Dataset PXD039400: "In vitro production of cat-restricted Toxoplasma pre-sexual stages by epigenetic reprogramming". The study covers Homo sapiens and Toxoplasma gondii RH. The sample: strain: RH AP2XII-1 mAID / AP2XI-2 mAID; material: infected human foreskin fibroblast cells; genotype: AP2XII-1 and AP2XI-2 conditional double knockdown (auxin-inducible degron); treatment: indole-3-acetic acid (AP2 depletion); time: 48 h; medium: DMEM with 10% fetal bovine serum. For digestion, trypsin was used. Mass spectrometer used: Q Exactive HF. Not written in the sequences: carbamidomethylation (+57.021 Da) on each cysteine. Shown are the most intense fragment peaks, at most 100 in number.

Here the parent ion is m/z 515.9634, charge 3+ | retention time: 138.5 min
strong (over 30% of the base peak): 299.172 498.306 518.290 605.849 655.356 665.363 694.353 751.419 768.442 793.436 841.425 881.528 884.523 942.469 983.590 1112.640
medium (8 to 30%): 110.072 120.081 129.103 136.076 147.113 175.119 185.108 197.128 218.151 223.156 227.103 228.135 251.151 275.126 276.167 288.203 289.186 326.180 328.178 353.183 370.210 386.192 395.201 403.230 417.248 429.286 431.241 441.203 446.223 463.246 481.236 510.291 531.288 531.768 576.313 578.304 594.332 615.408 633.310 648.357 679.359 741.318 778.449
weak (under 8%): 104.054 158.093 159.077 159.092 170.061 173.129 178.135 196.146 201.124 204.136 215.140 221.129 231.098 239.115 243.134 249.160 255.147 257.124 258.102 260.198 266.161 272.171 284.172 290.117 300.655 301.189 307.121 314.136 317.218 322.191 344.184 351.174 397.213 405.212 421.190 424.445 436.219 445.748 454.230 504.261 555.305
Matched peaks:
175.12 → y1 +R
276.17 → y2 +T
405.21 → y3 +E
518.29 → y4 +L
655.36 → y5 +H
328.18 → y5^2
768.44 → y6 +L
881.53 → y7 +L
648.36 → y11^2
251.15 → b2 +HL
481.24 → b4 +TE
594.33 → b5 +L
665.36 → b6 +A
778.45 → b7 +L
158.09 → y1-NH3
751.42 → y6-NH3
576.31 → b5-H2O
223.16 → a2
510.29 → prec-NH3^3
344.18 → int(LTE)
110.07 → H immonium
Peptide call: HLTELALLHLETR, very high, 99%
Modified residues: none
Elemental formula: C69H116N20O20
Theoretical neutral mass: 1544.8675 Da
Protein match: Thioredoxin domain-containing protein (BN1205_084840, B9PTA4)
Position in protein: 124-136
Neutral mass: 1544.868 Da
Residues whose order the peaks leave open: H1-L2, T3-E4